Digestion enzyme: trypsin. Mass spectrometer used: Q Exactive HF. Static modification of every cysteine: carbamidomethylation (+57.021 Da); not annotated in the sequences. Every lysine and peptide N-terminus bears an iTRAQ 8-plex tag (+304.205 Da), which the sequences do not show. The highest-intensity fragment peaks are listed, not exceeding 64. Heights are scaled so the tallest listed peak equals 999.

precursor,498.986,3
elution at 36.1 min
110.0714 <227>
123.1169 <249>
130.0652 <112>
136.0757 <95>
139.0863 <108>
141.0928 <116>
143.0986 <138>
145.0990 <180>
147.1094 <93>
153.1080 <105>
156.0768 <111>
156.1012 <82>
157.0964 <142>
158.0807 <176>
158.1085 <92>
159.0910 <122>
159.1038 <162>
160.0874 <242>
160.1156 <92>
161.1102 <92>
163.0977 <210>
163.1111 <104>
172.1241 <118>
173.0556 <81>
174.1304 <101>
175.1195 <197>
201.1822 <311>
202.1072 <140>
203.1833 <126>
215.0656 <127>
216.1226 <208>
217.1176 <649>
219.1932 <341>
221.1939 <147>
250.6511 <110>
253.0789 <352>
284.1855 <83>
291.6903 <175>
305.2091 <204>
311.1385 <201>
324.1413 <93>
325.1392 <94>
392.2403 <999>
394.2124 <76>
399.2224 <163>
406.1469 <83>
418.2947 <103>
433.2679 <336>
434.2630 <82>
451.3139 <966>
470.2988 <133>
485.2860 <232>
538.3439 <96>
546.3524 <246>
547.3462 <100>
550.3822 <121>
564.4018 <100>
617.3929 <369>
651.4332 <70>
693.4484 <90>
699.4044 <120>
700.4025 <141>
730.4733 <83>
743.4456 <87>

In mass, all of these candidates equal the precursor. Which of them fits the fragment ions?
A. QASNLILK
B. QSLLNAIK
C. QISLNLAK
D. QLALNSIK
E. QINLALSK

The answer is D.

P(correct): 0.98
Labelled peaks: 305.2091 intact tag, 433.2679 b1, 451.3139 y1, 546.3524 b2, 564.4018 y2, 617.3929 b3, 651.4332 y3, 730.4733 b4